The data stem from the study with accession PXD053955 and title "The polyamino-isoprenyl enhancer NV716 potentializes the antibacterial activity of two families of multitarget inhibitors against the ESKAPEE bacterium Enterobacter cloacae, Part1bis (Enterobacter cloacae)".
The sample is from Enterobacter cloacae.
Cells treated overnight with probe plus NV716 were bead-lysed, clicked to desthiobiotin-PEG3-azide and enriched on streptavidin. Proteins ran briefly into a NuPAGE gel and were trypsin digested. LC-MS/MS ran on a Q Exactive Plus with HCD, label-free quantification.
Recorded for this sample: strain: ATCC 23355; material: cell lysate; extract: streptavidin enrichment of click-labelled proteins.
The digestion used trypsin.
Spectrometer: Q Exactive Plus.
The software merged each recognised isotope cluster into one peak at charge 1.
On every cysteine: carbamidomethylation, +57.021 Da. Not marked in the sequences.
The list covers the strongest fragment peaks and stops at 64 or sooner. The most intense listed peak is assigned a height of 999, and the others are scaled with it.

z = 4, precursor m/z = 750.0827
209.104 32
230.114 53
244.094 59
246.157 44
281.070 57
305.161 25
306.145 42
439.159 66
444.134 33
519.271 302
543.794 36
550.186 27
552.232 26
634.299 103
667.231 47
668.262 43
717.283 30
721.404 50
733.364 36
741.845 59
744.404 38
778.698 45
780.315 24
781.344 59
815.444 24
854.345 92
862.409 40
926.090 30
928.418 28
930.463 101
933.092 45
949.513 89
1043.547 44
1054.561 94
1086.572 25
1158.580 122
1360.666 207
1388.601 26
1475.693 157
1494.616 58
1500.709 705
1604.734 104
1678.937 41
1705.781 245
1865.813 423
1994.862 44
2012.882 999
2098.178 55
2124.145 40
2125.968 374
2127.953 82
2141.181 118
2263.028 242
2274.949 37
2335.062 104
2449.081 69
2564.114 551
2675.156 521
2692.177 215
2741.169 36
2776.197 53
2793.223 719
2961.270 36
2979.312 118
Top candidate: GFTQDDAHIFCTEDQVRDEVN[+0.9840]ACIR
Chance of being right: 0.99
Alternative assignments: nothing close
Modified residues: deamidation on N21
Elemental formula: C124H189N37O46S2
Calculated mass: 2996.3029 Da
Mass error: -0.4 ppm
Intensity explained: 69%
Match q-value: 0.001
Observed mass: 2996.302 Da
Stretches of unproven order: G1-F2, Q15-D18, A22-R25
Peak assignments:
209.104 32 internal AH
230.114 53 internal TQ
244.094 59 internal QD
246.157 44 none
281.070 57 none
305.161 25 none
306.145 42 b3
439.159 66 internal DDAH
444.134 33 none
519.271 302 y4
543.794 36 none
550.186 27 none
552.232 26 none
634.299 103 y5
667.231 47 none
668.262 43 none
717.283 30 b7-H2O
721.404 50 none
733.364 36 y6
741.845 59 none
744.404 38 none
778.698 45 y19^3
780.315 24 none
781.344 59 none
815.444 24 none
854.345 92 b8-H2O
862.409 40 y7
926.090 30 none
928.418 28 none
930.463 101 none
933.092 45 none
949.513 89 none
1043.547 44 none
1054.561 94 none
1086.572 25 none
1158.580 122 none
1360.666 207 y11
1388.601 26 y23-NH3^2
1475.693 157 y12
1494.616 58 none
1500.709 705 none
1604.734 104 y13
1678.937 41 none
1705.781 245 y14
1865.813 423 y15
1994.862 44 y16-H2O
2012.882 999 y16
2098.178 55 none
2124.145 40 none
2125.968 374 y17
2127.953 82 none
2141.181 118 none
2263.028 242 y18
2274.949 37 none
2335.062 104 none
2449.081 69 y20
2564.114 551 y21
2675.156 521 y22-NH3
2692.177 215 y22
2741.169 36 none
2776.197 53 y23-NH3
2793.223 719 y23
2961.270 36 none
2979.312 118 none